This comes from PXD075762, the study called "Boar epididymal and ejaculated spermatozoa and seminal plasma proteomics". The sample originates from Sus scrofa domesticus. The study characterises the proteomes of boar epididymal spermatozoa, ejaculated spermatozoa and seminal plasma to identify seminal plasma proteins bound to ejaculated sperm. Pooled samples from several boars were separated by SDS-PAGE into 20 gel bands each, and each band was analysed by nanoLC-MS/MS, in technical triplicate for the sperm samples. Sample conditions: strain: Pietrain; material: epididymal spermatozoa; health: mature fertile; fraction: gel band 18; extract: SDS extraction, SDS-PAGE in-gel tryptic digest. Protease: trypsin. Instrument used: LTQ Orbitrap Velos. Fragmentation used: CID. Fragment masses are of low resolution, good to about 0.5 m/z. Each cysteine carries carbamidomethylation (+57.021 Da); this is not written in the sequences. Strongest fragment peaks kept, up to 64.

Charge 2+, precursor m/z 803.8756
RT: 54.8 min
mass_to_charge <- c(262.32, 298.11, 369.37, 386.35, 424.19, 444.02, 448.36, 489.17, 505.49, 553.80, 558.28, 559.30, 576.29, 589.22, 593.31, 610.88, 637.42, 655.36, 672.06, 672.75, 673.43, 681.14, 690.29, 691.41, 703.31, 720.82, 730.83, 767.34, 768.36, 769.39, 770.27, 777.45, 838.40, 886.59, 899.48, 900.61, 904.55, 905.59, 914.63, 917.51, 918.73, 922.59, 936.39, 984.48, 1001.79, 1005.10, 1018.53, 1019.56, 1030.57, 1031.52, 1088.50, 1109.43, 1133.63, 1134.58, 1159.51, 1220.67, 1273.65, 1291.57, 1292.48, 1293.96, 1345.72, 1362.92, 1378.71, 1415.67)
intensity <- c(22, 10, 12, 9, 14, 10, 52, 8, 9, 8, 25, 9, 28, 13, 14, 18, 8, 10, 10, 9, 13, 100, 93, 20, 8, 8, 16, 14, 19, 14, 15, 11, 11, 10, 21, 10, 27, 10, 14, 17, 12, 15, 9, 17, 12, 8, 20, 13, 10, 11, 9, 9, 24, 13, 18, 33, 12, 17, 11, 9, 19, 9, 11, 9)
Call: DLSASDNTLNQWSR
Chance of being right: 0.99
Elemental formula: C66H103N21O26
Monoisotopic mass: 1605.7383 Da
Mass error: -1.0 ppm
Matched intensity: 66%
Cleavages seen: 10 of 13
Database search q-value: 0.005
Peptide ends: one end was not made by the enzyme
Residues whose order the peaks leave open: D1-L2, T8-L9, S13-R14
What each peak is:
- y2, 262.32
- y3, 448.36
- y4, 576.29
- y5, 690.29
- y7, 904.55
- y8, 1018.53
- y9, 1133.63
- y10, 1220.67
- y10(2+), 610.88
- y11, 1291.57
- y12, 1378.71
- b6, 589.22
- b7, 703.31
- b9, 917.51
- b10, 1031.52
- b11, 1159.51
- b12, 1345.72
- y5-NH3, 673.43
- y11-H2O, 1273.65
- y12-H2O(2+), 681.14
- b3-H2O, 298.11
- b4-H2O, 369.37
- b9-H2O, 899.48
- b13-NH3, 1415.67
- y4-H2O or y9-H2O(2+), 558.28
- y5+i, 691.41
- b9-H2O+i, 900.61
- y7+i, 905.59
- y8+i, 1019.56
- y9+i, 1134.58
- y11+i, 1292.48